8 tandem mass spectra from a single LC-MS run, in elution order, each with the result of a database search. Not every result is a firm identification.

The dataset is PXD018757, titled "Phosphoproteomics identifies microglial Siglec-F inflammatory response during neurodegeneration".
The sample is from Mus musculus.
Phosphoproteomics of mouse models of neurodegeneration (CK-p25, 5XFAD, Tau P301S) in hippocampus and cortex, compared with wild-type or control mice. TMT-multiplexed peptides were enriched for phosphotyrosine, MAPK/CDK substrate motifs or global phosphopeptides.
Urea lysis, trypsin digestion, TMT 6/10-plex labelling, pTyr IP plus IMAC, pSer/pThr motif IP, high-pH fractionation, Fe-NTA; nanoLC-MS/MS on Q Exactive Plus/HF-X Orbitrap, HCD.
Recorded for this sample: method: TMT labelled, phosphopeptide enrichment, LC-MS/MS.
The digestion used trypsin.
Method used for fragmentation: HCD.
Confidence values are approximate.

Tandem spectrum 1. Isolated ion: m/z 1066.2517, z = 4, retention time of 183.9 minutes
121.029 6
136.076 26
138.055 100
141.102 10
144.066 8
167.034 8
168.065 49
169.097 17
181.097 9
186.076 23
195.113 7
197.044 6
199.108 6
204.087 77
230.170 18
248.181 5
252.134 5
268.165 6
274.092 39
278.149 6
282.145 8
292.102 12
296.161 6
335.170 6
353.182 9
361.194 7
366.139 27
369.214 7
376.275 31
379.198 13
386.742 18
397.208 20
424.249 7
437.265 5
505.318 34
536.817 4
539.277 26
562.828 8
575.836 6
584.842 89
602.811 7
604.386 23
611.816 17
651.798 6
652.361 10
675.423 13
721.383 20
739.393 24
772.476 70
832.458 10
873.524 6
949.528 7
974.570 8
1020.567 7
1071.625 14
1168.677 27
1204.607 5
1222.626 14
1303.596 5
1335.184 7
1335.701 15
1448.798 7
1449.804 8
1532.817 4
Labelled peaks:
m/z 584.842: y9^2
m/z 772.476: y5
m/z 505.318: y2
m/z 376.275: y1
m/z 1168.677: y9
m/z 136.076: immonium Y
m/z 539.277: b3
m/z 739.393: b5
m/z 604.386: y3
m/z 721.383: b5-18
m/z 397.208: int. PPTT
m/z 230.170: tag ion
m/z 386.742: y5^2
m/z 611.816: b10^2
m/z 169.097: int. PA
m/z 1335.701: b11
m/z 1071.625: y8
m/z 1222.626: b10
m/z 675.423: y4
m/z 141.102: int. PA-28
m/z 652.361: b4
m/z 181.097: int. PT-18
m/z 974.570: y7
m/z 1449.804: b12 M+1
m/z 1020.567: b8
m/z 602.811: b10-18^2
m/z 361.194: b5-18^2
m/z 195.113: int. PP
m/z 369.214: int. SPLA
m/z 424.249: b2
m/z 1448.798: b12
m/z 949.528: b7
m/z 575.836: y9-18^2
m/z 296.161: int. PPT
m/z 873.524: y6
m/z 278.149: int. PPT-18
m/z 268.165: int. PAV
m/z 199.108: int. PT
m/z 437.265: y6^2
m/z 1204.607: b10-18
Peptide call: (tmt)-GHDLSPLASDILTNTS(ph)GS(ph)MDEGDDYLPPTTPAVEK(tmt)
ID confidence: long shot, 25%
Not ruled out: (tmt)-GHDLSPLASDILTNT(ph)S(ph)GSMDEGDDYLPPTTPAVEK(tmt) [long shot, 15%]; (tmt)-GHDLSPLASDILTNT(ph)SGS(ph)MDEGDDYLPPTTPAVEK(tmt) [long shot, 15%]; (tmt)-GHDLSPLASDILT(ph)NTS(ph)GSMDEGDDYLPPTTPAVEK(tmt) [long shot, 5%]; another sequence or form [toss-up, 40%]
Too few site-determining ions to place the modification firmly.

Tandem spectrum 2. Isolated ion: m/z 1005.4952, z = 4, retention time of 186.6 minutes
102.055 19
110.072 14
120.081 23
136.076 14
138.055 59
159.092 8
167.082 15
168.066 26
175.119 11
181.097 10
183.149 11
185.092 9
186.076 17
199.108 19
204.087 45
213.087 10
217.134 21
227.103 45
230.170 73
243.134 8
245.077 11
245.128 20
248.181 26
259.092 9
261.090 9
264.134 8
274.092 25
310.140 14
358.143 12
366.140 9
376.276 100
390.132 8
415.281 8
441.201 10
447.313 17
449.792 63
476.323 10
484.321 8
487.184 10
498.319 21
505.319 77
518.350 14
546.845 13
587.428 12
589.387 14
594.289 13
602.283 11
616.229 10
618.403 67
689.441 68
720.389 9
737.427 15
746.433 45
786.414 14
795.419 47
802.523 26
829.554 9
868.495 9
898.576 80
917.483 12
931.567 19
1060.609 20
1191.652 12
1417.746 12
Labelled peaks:
m/z 376.276: y1
m/z 898.576: b4-98
m/z 505.319: y2
m/z 230.170: tag ion
m/z 689.441: y4
m/z 618.403: y3
m/z 449.792: b4-98^2
m/z 795.419: b10^2
m/z 746.433: b10-98^2
m/z 227.103: int. PE
m/z 802.523: y5
m/z 120.081: immonium F
m/z 217.134: int. PF-28
m/z 498.319: b5-98^2
m/z 1060.609: y7
m/z 245.128: int. PF
m/z 102.055: immonium E
m/z 199.108: int. PE-28
m/z 931.567: y6
m/z 167.082: int. PS-18
m/z 786.414: b10-18^2
m/z 546.845: b6-98^2
m/z 594.289: int. PPPSTN
m/z 1417.746: y10
m/z 358.143: int. PEM
m/z 917.483: b12^2
m/z 1191.652: y8
m/z 587.428: b1
m/z 245.077: int. ED
m/z 602.283: int. PFLED
m/z 616.229: int. PEMEE
m/z 487.184: int. PEME
m/z 259.092: int. EE
m/z 829.554: b3
m/z 261.090: int. EM
m/z 868.495: b12-98^2
m/z 185.092: int. PS
m/z 243.134: int. LE
m/z 415.281: b3^2
m/z 390.132: int. EME
Peptide call: (tmt)-K(tmt)LES(ph)PPPSTNPFLEDETT(ph)PEMEELALEK(tmt)
ID confidence: likely, 80%
Not ruled out: (tmt)-K(tmt)LES(ph)PPPSTNPFLEDET(ph)TPEMEELALEK(tmt) [long shot, 20%]
Too few site-determining ions to place the modification firmly.

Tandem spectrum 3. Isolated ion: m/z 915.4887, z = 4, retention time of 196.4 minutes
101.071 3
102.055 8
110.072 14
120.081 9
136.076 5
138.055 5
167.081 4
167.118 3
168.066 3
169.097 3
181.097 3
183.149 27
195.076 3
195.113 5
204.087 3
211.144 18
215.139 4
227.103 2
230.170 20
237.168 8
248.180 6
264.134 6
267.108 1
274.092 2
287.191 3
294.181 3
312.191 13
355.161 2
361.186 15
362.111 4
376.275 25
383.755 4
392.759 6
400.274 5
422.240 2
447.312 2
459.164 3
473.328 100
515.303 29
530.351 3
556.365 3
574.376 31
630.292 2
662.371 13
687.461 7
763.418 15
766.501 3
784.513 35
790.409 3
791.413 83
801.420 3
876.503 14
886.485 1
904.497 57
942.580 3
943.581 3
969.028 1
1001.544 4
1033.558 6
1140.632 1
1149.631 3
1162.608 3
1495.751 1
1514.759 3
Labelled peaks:
m/z 473.328: y2
m/z 791.413: b5
m/z 904.497: b6
m/z 784.513: y5
m/z 574.376: y3
m/z 515.303: b3
m/z 183.149: int. IP-28
m/z 376.275: y1
m/z 230.170: tag ion
m/z 211.144: int. IP
m/z 763.418: a5
m/z 110.072: immonium H
m/z 876.503: a6
m/z 662.371: b4
m/z 312.191: int. TPL
m/z 120.081: immonium F
m/z 102.055: immonium E
m/z 237.168: y2^2
m/z 687.461: y4
m/z 392.759: y5^2
m/z 195.113: int. PP
m/z 400.274: b2
m/z 1001.544: b7
m/z 383.755: y5-18^2
m/z 362.111: int. PPS(ph)
m/z 215.139: int. LT
m/z 766.501: y5-18
m/z 459.164: int. PPPS(ph)
m/z 287.191: b1
m/z 167.118: int. PP-28
m/z 943.581: y7 M+1
m/z 556.365: y3-18
m/z 942.580: y7
m/z 294.181: int. TPL-18
m/z 169.097: int. PA
m/z 422.240: int. PPLN
m/z 355.161: int. GPAE
m/z 886.485: b6-18
m/z 267.108: int. HE
m/z 1140.632: y20-17^2
Peptide call: (tmt)-GLDFEIPPPS(ph)PPLNLHELSGPAEGTPLTPK(tmt)
ID confidence: likely, 65%
Not ruled out: (tmt)-GLDFEIPPPSPPLNLHELS(ph)GPAEGTPLTPK(tmt) [long shot, 20%]; another sequence or form [long shot, 15%]
Too few site-determining ions to place the modification firmly.

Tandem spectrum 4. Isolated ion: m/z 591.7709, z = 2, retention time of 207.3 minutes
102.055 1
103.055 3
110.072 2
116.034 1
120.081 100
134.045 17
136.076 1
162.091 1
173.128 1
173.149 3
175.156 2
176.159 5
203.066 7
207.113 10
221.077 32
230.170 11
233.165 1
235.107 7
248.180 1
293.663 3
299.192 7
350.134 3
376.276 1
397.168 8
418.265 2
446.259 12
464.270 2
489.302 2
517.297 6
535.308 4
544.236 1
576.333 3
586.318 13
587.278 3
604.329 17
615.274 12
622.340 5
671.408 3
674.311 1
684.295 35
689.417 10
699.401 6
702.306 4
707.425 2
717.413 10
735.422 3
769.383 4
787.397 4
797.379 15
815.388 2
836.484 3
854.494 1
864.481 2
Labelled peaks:
m/z 120.081: immonium F
m/z 684.295: b4-18
m/z 221.077: y2
m/z 604.329: b4-98
m/z 134.045: y1
m/z 797.379: b5-18
m/z 615.274: b3
m/z 446.259: b2-98
m/z 230.170: tag ion
m/z 207.113: int. FS-28
m/z 717.413: b5-98
m/z 397.168: b1
m/z 235.107: int. FS
m/z 203.066: y2-18
m/z 517.297: b3-98
m/z 787.397: a5
m/z 702.306: b4
m/z 350.134: y3-18
m/z 587.278: a3
m/z 815.388: b5
m/z 864.481: b6-98
m/z 544.236: b2
m/z 116.034: y1-18
m/z 674.311: a4
Peptide call: (tmt)-S(ph)FASLFSD
ID confidence: near certain, 99%
Not ruled out: none close
Modified residues: a TMT 6/10/11-plex tag on the N-terminus and phosphorylation on S1
Error: +5.4 ppm
Intensity explained: 76%
Backbone bonds with an ion: 7 of 7
Order not fixed by the main ion series: none

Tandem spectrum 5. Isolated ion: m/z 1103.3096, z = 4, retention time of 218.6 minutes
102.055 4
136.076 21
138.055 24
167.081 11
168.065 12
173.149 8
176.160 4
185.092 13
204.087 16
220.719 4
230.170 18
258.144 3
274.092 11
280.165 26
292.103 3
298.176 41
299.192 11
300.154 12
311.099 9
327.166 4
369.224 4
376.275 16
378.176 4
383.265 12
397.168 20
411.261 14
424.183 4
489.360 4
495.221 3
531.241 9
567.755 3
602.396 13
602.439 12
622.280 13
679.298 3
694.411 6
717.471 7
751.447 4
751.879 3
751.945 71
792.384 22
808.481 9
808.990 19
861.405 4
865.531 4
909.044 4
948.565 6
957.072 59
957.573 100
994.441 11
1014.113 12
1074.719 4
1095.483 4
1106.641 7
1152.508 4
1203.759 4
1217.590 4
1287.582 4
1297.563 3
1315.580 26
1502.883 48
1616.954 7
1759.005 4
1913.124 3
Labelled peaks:
m/z 957.573: y13^2 M+1
m/z 751.945: y9^2
m/z 957.072: y13^2
m/z 1502.883: y9
m/z 298.176: int. IPS
m/z 280.165: int. IPS-18
m/z 1315.580: b10
m/z 792.384: b5
m/z 136.076: immonium Y
m/z 397.168: b1
m/z 230.170: tag ion
m/z 376.275: y1
m/z 411.261: int. IPSL
m/z 185.092: int. PS
m/z 602.396: y6^2
m/z 622.280: b3
m/z 300.154: int. LGE
m/z 602.439: y3
m/z 167.081: int. PS-18
m/z 994.441: b7
m/z 808.481: y10^2
m/z 1106.641: y16^2
m/z 717.471: y4
m/z 948.565: y13-17^2
m/z 694.411: b5-98
m/z 861.405: b6-18
m/z 1203.759: y6
m/z 1287.582: a10
m/z 489.360: y2
m/z 1152.508: b9
m/z 102.055: immonium E
m/z 1217.590: b10-98
m/z 1095.483: b8
m/z 1074.719: y5
m/z 1297.563: b10-18
m/z 679.298: b4
m/z 258.144: int. GLS
m/z 1913.124: y13
Peptide call: (tmt)-S(ph)PQGLSDTGYSS(ph)DGISGSLGEIPSLIPSDEK(tmt)DLLK(tmt)
ID confidence: long shot, 30%
Not ruled out: (tmt)-S(ph)PQGLSDTGYSSDGIS(ph)GSLGEIPSLIPSDEK(tmt)DLLK(tmt) [long shot, 25%]; (tmt)-S(ph)PQGLSDTGYSSDGISGS(ph)LGEIPSLIPSDEK(tmt)DLLK(tmt) [long shot, 20%]; (tmt)-S(ph)PQGLSDTGYS(ph)SDGISGSLGEIPSLIPSDEK(tmt)DLLK(tmt) [long shot, 15%]
Too few site-determining ions to place the modification firmly.

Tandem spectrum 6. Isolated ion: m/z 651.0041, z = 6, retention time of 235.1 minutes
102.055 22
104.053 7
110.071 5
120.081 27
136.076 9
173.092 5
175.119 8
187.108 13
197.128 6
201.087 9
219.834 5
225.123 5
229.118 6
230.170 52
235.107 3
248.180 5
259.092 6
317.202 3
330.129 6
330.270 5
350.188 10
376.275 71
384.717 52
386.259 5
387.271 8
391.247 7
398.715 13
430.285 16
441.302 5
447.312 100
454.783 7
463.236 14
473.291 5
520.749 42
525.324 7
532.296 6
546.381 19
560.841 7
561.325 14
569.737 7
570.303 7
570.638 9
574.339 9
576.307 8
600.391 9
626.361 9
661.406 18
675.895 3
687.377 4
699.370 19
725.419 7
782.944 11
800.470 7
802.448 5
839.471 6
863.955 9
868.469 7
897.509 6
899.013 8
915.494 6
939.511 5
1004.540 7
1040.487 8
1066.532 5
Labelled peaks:
m/z 447.312: y2
m/z 376.275: y1
m/z 230.170: tag ion
m/z 120.081: immonium F
m/z 102.055: immonium E
m/z 546.381: y3
m/z 661.406: y4
m/z 430.285: b2
m/z 561.325: b3
m/z 574.339: int. TK(tmt)D
m/z 600.391: int. ELK(tmt)
m/z 104.053: immonium M
m/z 525.324: y10^3
m/z 330.129: int. AEE
m/z 317.202: b1
Peptide call: (tmt)-SLMS(ph)S(ph)PEDLTK(tmt)DFEELK(tmt)AEEIDVAK(tmt)
ID confidence: very likely, 85%
Not ruled out: another sequence or form [long shot, 15%]
Modified residues: a TMT 6/10/11-plex tag on the N-terminus, phosphorylation on S4, phosphorylation on S5, a TMT 6/10/11-plex tag on K11, a TMT 6/10/11-plex tag on K17 and a TMT 6/10/11-plex tag on K25
Error: +5.9 ppm
Intensity explained: 47%
Backbone bonds with an ion: 8 of 24
Order not fixed by the main ion series: S4-E15, L16-I21

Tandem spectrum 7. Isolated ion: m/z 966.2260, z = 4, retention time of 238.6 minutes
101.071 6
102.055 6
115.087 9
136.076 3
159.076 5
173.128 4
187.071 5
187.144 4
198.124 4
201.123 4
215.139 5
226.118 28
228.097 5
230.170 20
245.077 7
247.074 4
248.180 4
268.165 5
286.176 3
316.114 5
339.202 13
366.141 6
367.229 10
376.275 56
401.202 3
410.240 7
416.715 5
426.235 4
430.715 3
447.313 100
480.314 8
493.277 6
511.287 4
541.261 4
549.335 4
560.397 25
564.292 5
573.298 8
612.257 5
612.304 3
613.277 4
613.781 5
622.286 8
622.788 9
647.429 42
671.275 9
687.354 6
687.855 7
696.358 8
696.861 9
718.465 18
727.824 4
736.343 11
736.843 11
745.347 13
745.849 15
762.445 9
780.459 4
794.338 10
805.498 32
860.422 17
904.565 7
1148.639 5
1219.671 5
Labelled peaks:
m/z 447.313: y2
m/z 376.275: y1
m/z 647.429: y4
m/z 805.498: y6
m/z 226.118: int. PQ
m/z 560.397: y3
m/z 230.170: tag ion
m/z 718.465: y5
m/z 860.422: b5
m/z 745.849: b12-98^2 M+1
m/z 745.347: b12-98^2
m/z 339.202: int. PQL
m/z 794.338: b12^2
m/z 367.229: b1
m/z 762.445: b5-98
m/z 671.275: b10-18^2
m/z 480.314: b2
m/z 904.565: y7
m/z 410.240: int. PQLA
m/z 245.077: int. DE
m/z 102.055: immonium E
m/z 101.071: immonium Q
m/z 215.139: int. TL
m/z 159.076: int. TG
m/z 268.165: int. LAT-18
m/z 1219.671: y10
m/z 1148.639: y9
m/z 316.114: int. ADE
m/z 187.071: int. AD
m/z 187.144: int. TL-28
m/z 201.123: int. SI
m/z 247.074: int. DM
m/z 426.235: int. SPQL
m/z 198.124: int. PQ-28
m/z 511.287: int. PQLAT
m/z 727.824: b11-18^2
m/z 173.128: int. SI-28
m/z 549.335: b3-98
m/z 401.202: int. TLAD
m/z 430.715: b5^2
m/z 286.176: int. LAT
Peptide call: (tmt)-HLS(ph)NVSS(ph)TGSIDMVDSPQLATLADEVSASLAK(tmt)
ID confidence: long shot, 25%
Not ruled out: (tmt)-HLS(ph)NVSSTGS(ph)IDMVDSPQLATLADEVSASLAK(tmt) [long shot, 25%]; (tmt)-HLS(ph)NVS(ph)STGSIDMVDSPQLATLADEVSASLAK(tmt) [long shot, 15%]; (tmt)-HLS(ph)NVSST(ph)GSIDMVDSPQLATLADEVSASLAK(tmt) [long shot, 10%]; another sequence or form [long shot, 25%]
Too few site-determining ions to place the modification firmly.

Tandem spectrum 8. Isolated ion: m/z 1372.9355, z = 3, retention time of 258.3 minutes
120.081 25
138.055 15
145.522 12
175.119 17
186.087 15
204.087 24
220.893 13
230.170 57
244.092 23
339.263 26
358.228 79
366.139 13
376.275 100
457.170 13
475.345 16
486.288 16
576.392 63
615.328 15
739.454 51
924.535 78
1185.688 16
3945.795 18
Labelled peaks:
m/z 376.275: y1
m/z 358.228: b1
m/z 924.535: y6
m/z 576.392: y3
m/z 230.170: tag ion
m/z 739.454: y4
m/z 120.081: immonium F
m/z 244.092: int. NE
m/z 475.345: y2
m/z 486.288: b2
m/z 186.087: int. GQ
m/z 615.328: b3
Peptide call: (tmt)-QQES(ph)DDS(ph)LVDYGEGGEGQFNEDGSFIGQYTVK(tmt)
ID confidence: long shot, 25%
Not ruled out: (tmt)-QQES(ph)DDSLVDYGEGGEGQFNEDGS(ph)FIGQYTVK(tmt) [long shot, 25%]; (tmt)-QQESDDS(ph)LVDYGEGGEGQFNEDGS(ph)FIGQYTVK(tmt) [long shot, 15%]; (tmt)-QQES(ph)DDSLVDY(ph)GEGGEGQFNEDGSFIGQYTVK(tmt) [long shot, 10%]; another sequence or form [long shot, 25%]
Too few site-determining ions to place the modification firmly.